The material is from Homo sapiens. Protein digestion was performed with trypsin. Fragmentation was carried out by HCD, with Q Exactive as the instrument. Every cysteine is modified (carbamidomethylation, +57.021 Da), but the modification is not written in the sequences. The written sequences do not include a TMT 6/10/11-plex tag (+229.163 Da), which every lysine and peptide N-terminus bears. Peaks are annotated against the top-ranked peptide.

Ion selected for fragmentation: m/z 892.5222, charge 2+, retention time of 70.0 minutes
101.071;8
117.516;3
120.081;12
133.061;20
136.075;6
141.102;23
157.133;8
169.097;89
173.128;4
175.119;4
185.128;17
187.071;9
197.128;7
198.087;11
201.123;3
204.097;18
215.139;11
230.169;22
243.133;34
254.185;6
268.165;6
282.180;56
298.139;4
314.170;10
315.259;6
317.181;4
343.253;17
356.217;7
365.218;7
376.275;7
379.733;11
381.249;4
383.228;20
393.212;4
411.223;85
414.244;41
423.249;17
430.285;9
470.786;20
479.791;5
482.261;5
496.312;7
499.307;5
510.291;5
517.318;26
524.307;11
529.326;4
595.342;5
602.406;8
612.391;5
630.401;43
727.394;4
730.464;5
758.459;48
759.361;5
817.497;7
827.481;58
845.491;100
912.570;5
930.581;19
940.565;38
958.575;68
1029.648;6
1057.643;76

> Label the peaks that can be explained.
845.49 b(6), 169.10 PA internal, 411.22 PALE internal, 1057.64 b(8), 958.58 b(7), 827.48 b(6)-H2O, 282.18 PAL internal, 758.46 b(5), 630.40 b(4), 940.57 b(7)-H2O, 243.13 LE internal, 517.32 b(3), 141.10 PA-CO internal, 230.17 intact tag, 133.06 y(1), 930.58 a(7), 204.10 y(2), 185.13 AL internal, 343.25 b(1), 215.14 LE-CO internal, 524.31 PALEI internal, 314.17 ALE internal, 430.29 b(2), 187.07 y(2)-NH3, 157.13 AL-CO internal, 602.41 a(4), 101.07 imm. Q, 817.50 a(6), 197.13 VP internal, 356.22 LEI internal, 268.17 VPA internal, 315.26 a(1), 1029.65 a(8), 612.39 b(4)-H2O, 595.34 PALEIA internal, 499.31 b(3)-H2O, 730.46 a(5), 173.13 SI-CO internal, 727.39 y(7), 317.18 y(3), 381.25 IVPA internal, 201.12 SI internal

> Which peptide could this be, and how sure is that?
ISSIQSIVPALEIAN - high, 99%

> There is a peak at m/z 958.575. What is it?
For m/z 958.575, the assignment is b(7): the first 7 residues (ISSIQSI), charge 1+.